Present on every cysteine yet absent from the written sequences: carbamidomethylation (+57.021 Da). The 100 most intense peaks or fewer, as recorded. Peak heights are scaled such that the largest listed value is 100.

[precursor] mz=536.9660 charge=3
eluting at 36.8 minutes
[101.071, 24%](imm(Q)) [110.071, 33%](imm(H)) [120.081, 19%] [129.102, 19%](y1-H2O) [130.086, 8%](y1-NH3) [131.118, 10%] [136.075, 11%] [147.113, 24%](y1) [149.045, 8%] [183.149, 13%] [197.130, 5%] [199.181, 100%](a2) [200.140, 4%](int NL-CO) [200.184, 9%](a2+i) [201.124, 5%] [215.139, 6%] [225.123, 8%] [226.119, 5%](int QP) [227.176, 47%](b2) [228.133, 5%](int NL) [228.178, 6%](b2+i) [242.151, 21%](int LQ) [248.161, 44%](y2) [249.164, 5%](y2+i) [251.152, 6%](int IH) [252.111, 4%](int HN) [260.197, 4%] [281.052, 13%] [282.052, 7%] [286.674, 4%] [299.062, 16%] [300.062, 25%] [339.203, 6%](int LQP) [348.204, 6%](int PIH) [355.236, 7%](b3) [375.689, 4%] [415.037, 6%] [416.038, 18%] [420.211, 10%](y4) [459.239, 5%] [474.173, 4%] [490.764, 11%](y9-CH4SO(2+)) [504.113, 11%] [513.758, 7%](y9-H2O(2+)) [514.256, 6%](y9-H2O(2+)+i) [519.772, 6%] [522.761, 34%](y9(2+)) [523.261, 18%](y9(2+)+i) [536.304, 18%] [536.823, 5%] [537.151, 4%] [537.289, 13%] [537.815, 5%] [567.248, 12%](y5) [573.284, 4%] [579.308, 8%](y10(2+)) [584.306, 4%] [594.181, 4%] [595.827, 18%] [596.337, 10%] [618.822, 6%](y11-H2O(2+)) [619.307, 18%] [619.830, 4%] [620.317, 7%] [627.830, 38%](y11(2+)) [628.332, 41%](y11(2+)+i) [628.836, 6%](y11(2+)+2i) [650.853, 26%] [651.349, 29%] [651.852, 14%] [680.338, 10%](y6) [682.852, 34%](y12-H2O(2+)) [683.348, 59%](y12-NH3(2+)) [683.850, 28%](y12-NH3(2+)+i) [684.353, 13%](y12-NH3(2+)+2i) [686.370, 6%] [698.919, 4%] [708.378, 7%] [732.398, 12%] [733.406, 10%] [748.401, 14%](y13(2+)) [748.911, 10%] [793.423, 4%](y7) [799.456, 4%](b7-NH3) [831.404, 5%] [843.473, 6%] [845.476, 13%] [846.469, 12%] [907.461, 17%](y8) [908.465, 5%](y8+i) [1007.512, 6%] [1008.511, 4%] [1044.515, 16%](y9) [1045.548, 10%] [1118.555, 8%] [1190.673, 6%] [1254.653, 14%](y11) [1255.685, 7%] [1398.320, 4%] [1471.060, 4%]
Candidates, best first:
1. ILQPIHNLLM[Oxidation]GDTK - 99%
Elemental formula: C71H121N19O21S
Monoisotopic mass: 1607.8705 Da
Error: +3.5 ppm
Bonds covered: 12 of 13
From protein: Catechol O-methyltransferase (COMT, P21964)
Organism: Homo sapiens
Precursor neutral mass: 1607.876 Da

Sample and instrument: This sample is of Homo sapiens origin. Protein extracts digested with trypsin, each sample separated into about 24 fractions, analysed by nanoLC-MS/MS on LTQ Orbitrap Velos or LTQ Orbitrap Elite. The technique used to fragment the peptides was HCD.